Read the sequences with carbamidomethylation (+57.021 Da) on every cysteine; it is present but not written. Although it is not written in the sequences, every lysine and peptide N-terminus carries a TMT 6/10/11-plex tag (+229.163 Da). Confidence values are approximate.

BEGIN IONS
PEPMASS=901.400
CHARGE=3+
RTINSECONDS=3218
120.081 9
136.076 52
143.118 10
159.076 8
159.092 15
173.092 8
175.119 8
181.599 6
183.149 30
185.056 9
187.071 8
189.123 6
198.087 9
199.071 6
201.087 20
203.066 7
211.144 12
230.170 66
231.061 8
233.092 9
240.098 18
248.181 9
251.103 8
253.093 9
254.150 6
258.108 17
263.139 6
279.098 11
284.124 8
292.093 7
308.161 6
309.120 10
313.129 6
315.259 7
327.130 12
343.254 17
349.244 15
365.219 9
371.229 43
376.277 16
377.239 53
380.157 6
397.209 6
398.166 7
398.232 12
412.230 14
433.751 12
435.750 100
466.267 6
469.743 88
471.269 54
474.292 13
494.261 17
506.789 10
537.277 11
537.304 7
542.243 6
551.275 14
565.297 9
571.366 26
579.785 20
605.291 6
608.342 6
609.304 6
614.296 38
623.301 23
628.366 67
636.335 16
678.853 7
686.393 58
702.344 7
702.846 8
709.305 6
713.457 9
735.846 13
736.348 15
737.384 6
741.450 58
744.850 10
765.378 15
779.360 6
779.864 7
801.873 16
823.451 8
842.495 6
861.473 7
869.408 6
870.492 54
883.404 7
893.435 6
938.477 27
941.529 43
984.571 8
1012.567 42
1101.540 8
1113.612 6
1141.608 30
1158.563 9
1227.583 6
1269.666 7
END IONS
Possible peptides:
1) LLDDHDYGSWGNYNNPLYDDS (99%)
Elemental formula: C117[13C]4H165N28[15N]O42
Calculated monoisotopic mass: 2701.1771 Da
Matched intensity: 33%
From protein: Prostate androgen-regulated mucin-like protein 1 homolog (Parm1, Q6P9X9)
Protein positions: 276-296
Species: Rattus norvegicus
Order not fixed by the main ion series: L2-D3, W10-G11, P16-S21
Fragment matches: 469.743 [b6++] | 230.170 [intact tag] | 686.393 [b4] | 136.076 [imm(Y)] | 614.296 [b9-H2O++] | 938.477 [b6] | 571.366 [b3] | 623.301 [b9++] | 579.785 [b8++] | 343.254 [b1] | 801.873 [b12++] | 736.348 [b11-H2O++ iso1] | 159.092 [imm(W)] | 412.230 [b5++] | 551.275 [b7++] | 735.846 [b11-H2O++] | 744.850 [b11++] | 1158.563 [b8] | 1101.540 [b7] | 823.451 [b5] | 203.066 [y2-H2O] | 315.259 [a1] | 883.404 [b13++] | 709.305 [y6] | 1227.583 [b9-H2O]

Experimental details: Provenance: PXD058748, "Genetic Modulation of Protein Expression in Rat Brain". Sample origin: Rattus norvegicus. Proteolytic enzyme: trypsin. Instrument used: Orbitrap Fusion. Fragmentation used: HCD.